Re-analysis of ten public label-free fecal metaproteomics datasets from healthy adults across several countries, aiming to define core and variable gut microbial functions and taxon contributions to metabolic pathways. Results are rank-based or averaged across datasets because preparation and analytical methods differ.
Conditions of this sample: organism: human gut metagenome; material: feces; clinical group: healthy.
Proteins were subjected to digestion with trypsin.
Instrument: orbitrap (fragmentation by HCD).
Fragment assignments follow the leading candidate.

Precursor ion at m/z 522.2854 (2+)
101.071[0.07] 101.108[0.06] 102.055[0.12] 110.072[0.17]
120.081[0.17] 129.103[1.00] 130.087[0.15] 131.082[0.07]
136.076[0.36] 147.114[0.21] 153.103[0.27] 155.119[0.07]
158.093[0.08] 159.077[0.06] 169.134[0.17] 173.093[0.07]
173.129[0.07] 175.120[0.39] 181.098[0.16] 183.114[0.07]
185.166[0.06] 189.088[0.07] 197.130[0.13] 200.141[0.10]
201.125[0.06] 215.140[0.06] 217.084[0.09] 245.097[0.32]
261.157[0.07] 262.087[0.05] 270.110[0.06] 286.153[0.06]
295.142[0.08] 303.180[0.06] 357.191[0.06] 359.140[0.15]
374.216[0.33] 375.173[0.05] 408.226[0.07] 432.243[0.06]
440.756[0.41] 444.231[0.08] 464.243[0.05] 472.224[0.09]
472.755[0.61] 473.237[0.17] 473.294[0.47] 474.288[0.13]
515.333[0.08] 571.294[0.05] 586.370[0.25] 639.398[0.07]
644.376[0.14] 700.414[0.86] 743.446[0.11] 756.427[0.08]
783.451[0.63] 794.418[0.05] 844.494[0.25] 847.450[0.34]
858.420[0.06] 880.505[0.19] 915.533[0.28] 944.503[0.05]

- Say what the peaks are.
  175.12 -> y1 +R, 303.18 -> y2 +Q, 374.22 -> y3 +A, 586.37 -> y5 +IV, 700.41 -> y6 +N, 847.45 -> y7 +M(+15.99), 944.50 -> y8 +P, 472.76 -> y8(2+), 197.13 -> b2 +VP, 571.29 -> b5 +M(+15.99)NI, 158.09 -> y1-17, 286.15 -> y2-17, 357.19 -> y3-17, 783.45 -> y7-64, 880.51 -> y8-64, 440.76 -> y8-64(2+), 464.24 -> y8-17(2+), 169.13 -> a2, 359.14 -> internal PM(+15.99)N, 375.17 -> internal M(+15.99)NI, 472.22 -> internal PM(+15.99)NI, 101.07 -> imm(Q)

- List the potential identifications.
  VPM(+15.99)NIVAQR
Probability: 0.99
Close rivals: none
Likely co-fragmented peptide: KATVELLNR [z=2] - 200.14 -> b2, 515.33 -> y4, 644.38 -> y5, 743.45 -> y6, 844.49 -> y7, 915.53 -> y8